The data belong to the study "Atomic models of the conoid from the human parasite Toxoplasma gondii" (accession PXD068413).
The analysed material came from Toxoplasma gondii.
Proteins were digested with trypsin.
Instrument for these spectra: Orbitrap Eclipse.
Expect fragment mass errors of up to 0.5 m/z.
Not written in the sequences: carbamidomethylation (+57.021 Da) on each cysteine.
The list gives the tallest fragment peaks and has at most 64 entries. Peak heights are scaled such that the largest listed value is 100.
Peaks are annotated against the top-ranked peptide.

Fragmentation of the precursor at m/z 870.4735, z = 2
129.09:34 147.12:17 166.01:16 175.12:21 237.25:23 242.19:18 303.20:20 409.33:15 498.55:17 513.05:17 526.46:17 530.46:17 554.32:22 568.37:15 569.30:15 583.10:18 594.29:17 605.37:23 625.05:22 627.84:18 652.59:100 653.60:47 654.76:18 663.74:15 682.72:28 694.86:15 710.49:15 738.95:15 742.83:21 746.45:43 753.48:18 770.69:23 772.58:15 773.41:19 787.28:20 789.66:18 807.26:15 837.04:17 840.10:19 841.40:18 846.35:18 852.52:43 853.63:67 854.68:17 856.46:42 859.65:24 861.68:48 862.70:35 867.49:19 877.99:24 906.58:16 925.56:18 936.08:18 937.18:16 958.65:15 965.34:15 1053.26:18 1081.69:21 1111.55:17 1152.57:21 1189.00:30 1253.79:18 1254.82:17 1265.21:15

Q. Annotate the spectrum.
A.
175.12  y1
303.20  b3 or y2
753.48  y6
787.28  b8
852.52  y7
861.68  p-H2O++
1081.69  y9
1152.57  y10
1253.79  y11
1254.82  y11 isotope

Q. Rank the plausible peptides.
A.
1. KSSALTAQTVAHLEQR - 0.99

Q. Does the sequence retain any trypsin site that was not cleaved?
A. Missed cleavage count: 1; located after K1.

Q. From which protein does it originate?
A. Uncharacterized protein (TGME49_221390, S8GJE3), residues 493 to 508.

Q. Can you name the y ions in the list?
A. y1, y6, y7, y9, y10 and y11.

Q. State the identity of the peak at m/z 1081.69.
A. m/z 1081.69 is identified as y9, representing the last 9 residues (QTVAHLEQR), charge 1+.